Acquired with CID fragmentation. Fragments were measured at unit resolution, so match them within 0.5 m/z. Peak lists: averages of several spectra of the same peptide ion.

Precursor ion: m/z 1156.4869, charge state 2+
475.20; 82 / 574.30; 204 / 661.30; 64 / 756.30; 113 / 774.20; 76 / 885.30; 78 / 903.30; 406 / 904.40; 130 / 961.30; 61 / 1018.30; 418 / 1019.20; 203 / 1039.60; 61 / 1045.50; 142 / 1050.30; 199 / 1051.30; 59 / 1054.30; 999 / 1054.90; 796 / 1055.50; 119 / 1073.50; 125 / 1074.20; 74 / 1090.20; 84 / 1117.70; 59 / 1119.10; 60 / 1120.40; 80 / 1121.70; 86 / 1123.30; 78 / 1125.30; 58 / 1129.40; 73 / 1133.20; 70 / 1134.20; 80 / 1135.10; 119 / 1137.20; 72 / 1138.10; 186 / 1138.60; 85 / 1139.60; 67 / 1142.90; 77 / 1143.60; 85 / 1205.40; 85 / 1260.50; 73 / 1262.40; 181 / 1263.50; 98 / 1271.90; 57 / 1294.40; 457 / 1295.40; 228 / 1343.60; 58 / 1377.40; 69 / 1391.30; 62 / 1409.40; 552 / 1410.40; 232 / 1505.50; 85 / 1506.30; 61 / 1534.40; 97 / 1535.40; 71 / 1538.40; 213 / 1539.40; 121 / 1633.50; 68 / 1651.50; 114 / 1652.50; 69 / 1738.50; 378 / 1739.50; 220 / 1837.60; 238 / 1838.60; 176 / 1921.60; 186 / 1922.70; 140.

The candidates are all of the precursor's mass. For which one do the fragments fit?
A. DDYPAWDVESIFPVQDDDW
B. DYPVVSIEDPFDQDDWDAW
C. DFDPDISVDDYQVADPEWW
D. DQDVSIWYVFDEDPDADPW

Candidate B. b and y ions matched in the spectrum: 2 for A, 17 for B, 5 for C and 0 for D.

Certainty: confident, 99%
Ions assigned:
  1409.40 y11+
  1294.40 y10+
  1018.30 b9+
  903.30 b8+
  1738.50 y14+
  1837.60 y15+
  1410.40 y11+ iso1
  1295.40 y10+ iso1
  1739.50 y14+ iso1
  1538.40 y12+
  574.30 b5+
  1019.20 b9+ iso1
  1050.30 y8+
  1921.60 b16+
  1262.40 b11+
  1838.60 y15+ iso1
  1922.70 b16+ iso1
  904.40 b8+ iso1
  1539.40 y12+ iso1
  1651.50 y13+
  756.30 b7-H2O+
  1263.50 b11+ iso1
  1505.50 b13+
  475.20 b4+
  885.30 b8-H2O+
  774.20 b7+
  1377.40 b12+
  1652.50 y13+ iso1
  1633.50 y13-H2O+
  661.30 b6+
  1391.30 y11-H2O+
  1506.30 b13+ iso1
  1051.30 y8+ iso1